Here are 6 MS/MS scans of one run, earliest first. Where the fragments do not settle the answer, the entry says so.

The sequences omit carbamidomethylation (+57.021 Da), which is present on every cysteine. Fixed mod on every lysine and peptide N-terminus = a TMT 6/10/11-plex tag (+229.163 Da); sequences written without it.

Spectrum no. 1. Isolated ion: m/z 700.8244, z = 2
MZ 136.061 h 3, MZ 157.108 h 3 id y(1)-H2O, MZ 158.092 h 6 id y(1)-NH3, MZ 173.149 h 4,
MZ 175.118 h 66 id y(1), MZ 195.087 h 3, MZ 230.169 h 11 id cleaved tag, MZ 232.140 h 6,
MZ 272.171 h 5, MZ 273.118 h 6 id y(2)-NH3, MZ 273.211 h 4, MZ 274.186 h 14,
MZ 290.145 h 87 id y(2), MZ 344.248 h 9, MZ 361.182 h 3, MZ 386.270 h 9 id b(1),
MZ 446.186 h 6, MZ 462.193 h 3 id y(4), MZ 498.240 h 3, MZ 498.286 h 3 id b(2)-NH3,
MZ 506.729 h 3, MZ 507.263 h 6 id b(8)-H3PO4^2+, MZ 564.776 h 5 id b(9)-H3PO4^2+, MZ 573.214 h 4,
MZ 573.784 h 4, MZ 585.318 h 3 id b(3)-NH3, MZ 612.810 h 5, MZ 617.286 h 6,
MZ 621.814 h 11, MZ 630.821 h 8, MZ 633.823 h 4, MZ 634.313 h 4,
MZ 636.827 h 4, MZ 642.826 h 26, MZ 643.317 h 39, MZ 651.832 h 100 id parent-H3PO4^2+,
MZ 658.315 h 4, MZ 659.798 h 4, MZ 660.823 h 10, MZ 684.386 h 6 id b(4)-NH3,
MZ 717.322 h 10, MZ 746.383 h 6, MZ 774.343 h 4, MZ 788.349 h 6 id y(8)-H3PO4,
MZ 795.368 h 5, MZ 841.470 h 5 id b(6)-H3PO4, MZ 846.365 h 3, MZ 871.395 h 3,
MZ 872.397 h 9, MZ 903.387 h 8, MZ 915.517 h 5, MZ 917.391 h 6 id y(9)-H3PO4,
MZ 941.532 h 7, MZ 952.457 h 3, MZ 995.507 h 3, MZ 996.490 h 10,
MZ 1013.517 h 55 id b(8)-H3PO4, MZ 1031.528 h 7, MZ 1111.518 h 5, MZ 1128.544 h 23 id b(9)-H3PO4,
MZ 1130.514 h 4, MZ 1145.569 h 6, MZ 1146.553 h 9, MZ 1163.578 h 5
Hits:
- RESVAS[Phospho]GDDR (confidence 98%)

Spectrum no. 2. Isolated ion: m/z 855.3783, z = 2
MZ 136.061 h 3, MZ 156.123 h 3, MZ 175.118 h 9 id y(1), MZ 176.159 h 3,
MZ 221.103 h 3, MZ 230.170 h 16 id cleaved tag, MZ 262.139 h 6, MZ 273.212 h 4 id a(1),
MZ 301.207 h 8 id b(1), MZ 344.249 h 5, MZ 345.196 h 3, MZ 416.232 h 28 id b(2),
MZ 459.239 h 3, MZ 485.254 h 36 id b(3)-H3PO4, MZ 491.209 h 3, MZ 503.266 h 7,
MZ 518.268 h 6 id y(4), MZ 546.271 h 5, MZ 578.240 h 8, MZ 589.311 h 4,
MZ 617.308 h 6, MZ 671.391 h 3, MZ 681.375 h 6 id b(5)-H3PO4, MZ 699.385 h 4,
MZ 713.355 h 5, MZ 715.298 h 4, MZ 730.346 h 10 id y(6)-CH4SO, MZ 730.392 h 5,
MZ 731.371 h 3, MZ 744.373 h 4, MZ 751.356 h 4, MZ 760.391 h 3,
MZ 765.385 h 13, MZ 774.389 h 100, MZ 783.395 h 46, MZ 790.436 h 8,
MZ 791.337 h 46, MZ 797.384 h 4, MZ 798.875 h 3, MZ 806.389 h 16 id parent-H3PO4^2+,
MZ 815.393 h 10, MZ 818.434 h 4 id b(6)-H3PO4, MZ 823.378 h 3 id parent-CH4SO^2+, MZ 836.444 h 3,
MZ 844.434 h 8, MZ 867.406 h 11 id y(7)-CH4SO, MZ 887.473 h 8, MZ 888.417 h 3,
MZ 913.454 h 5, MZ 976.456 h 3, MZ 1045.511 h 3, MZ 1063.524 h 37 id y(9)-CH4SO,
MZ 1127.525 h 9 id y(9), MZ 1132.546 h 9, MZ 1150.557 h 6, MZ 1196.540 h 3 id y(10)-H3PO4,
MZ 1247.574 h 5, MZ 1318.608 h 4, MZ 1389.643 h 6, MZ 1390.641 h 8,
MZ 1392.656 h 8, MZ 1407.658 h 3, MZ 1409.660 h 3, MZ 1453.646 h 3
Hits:
- ADS[Phospho]PVHM[Oxidation]EQQSR (confidence 98%)

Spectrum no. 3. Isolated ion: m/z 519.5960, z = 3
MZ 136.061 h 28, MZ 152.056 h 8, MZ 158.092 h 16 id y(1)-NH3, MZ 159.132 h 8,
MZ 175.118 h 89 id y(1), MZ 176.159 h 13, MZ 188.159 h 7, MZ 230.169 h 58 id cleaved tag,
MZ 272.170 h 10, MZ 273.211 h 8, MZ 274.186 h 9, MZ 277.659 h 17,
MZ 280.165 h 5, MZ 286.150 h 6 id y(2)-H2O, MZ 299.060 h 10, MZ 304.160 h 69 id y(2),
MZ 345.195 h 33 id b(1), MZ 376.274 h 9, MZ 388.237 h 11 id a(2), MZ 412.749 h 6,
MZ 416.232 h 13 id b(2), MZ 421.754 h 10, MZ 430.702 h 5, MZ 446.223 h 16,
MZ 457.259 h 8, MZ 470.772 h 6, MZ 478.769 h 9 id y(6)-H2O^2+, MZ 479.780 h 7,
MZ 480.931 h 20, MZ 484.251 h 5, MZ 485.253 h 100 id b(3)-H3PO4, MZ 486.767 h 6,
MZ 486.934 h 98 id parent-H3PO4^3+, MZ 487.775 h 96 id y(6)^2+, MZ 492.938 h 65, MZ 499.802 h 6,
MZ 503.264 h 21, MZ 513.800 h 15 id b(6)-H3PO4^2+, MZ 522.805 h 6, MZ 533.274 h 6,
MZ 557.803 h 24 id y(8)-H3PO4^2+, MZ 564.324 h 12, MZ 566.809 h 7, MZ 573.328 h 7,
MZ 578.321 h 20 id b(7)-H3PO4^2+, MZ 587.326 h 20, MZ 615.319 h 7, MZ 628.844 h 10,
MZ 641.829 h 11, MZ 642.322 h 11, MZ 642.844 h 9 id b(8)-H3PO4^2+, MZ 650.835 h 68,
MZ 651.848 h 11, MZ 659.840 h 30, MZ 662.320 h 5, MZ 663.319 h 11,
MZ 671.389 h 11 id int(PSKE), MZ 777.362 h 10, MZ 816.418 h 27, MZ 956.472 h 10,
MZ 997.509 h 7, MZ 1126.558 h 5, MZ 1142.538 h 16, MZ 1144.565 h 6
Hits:
- DAS[Phospho]PSKEER (confidence 75%)
- DASPS[Phospho]KEER (confidence 25%)
These differ only in where the modification sits.

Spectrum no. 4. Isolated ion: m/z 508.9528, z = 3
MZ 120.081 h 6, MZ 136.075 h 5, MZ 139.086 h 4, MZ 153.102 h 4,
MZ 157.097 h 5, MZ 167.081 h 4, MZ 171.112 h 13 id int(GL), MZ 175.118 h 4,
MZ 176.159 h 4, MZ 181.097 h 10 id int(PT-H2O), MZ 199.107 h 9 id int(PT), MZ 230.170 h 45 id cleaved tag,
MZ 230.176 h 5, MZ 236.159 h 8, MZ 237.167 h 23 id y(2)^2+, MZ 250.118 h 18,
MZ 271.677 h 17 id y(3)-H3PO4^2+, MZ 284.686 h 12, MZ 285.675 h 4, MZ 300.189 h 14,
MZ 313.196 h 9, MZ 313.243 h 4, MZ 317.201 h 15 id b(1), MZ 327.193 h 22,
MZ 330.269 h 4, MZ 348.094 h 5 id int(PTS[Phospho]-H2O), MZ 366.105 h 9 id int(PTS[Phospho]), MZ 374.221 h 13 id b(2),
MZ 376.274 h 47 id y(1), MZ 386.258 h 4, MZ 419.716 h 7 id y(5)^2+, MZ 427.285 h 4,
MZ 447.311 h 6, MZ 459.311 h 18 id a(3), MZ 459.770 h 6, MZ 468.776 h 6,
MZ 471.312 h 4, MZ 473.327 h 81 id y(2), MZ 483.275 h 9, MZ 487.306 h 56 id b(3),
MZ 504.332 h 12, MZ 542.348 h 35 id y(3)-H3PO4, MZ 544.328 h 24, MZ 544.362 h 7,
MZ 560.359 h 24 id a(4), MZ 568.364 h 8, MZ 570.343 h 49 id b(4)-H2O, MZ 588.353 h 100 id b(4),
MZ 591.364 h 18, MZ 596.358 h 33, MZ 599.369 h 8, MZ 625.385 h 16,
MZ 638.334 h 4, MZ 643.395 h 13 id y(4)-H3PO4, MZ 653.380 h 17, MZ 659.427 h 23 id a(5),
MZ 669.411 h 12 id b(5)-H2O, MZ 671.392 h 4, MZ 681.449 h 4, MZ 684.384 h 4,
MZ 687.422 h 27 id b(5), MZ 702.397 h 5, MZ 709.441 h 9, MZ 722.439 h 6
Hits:
- SGLTVPTS[Phospho]PK (confidence 85%)
- SGLTVPT[Phospho]SPK (confidence 15%)
These differ only in where the modification sits.

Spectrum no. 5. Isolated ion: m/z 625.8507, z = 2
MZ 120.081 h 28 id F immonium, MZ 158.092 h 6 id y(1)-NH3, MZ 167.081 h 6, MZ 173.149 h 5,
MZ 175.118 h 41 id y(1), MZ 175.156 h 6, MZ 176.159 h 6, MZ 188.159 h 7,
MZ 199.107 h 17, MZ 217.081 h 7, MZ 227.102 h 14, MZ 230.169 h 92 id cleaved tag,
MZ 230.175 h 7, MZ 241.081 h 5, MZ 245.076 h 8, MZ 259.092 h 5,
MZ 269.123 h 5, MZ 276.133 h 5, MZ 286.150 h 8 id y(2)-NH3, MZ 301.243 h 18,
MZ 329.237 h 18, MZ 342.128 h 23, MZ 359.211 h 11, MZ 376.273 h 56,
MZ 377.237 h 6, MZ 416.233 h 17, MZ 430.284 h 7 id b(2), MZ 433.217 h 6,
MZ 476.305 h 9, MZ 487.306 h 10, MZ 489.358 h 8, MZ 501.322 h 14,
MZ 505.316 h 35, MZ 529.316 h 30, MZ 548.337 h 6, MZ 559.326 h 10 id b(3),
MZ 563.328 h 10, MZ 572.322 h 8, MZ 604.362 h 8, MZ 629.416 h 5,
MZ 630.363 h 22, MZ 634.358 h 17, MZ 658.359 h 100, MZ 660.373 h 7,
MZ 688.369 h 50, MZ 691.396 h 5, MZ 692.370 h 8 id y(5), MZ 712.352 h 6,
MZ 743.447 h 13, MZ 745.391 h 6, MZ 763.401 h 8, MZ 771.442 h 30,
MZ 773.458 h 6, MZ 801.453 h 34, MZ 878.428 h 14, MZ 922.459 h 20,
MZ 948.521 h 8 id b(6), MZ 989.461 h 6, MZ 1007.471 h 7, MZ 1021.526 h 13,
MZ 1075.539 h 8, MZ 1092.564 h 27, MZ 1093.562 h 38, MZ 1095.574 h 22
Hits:
- SIEFLEQR (confidence 90%)

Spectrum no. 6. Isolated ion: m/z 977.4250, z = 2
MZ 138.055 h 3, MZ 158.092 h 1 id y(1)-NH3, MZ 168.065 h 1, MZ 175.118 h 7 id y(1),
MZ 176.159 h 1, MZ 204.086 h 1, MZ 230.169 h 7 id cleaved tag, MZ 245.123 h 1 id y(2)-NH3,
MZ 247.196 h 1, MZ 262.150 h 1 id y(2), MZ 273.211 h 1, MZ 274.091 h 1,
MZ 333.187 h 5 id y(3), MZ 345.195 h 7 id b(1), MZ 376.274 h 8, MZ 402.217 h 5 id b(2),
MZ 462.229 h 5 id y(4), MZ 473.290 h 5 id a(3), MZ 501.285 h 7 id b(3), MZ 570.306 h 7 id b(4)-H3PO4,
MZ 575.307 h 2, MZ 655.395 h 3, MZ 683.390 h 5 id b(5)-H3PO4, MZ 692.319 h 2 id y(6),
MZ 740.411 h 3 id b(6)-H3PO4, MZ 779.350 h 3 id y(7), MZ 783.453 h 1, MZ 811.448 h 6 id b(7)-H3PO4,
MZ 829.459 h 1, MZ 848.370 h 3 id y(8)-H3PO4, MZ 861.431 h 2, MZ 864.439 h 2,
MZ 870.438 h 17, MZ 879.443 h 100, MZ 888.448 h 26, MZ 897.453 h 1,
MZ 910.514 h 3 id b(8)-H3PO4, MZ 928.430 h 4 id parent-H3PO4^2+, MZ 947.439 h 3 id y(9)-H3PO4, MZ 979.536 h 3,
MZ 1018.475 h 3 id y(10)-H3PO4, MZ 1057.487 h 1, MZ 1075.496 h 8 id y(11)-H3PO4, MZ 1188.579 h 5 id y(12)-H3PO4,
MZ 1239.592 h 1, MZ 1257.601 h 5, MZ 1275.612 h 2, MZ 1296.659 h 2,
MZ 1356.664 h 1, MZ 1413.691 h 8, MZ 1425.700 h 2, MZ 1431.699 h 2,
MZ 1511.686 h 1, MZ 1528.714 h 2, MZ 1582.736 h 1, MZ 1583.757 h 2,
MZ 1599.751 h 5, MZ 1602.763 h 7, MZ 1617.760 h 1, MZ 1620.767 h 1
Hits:
- DGVS[Phospho]LGAVS[Phospho]STEEASR (confidence 95%)
- DGVS[Phospho]LGAVSS[Phospho]TEEASR (confidence 5%)
These differ only in where the modification sits.

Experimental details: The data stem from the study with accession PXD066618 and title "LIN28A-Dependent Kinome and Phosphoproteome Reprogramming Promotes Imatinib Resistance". The sample material stems from Homo sapiens. The study compares the proteome and phosphoproteome of the K562 chronic myeloid leukemia cell line with an imatinib-resistant derivative (ImR), cultured with or without imatinib, to find mediators of tyrosine kinase inhibitor resistance. Further TMT plexes compare ImR cells with LIN28A shRNA knockdown against scrambled control, and K562 cells overexpressing LIN28A against empty vector. Each run is a high-pH fraction of one multiplexed TMT-11plex pool, so conditions are mixed within each run. Sample conditions: material: cells; medium: IMDM with GlutaMAX and 10% fetal bovine serum; extract: pSer/pThr phosphopeptides (Ti4+-IMAC). Proteins were digested with trypsin. MS instrument: Q Exactive Plus | fragmentation: HCD.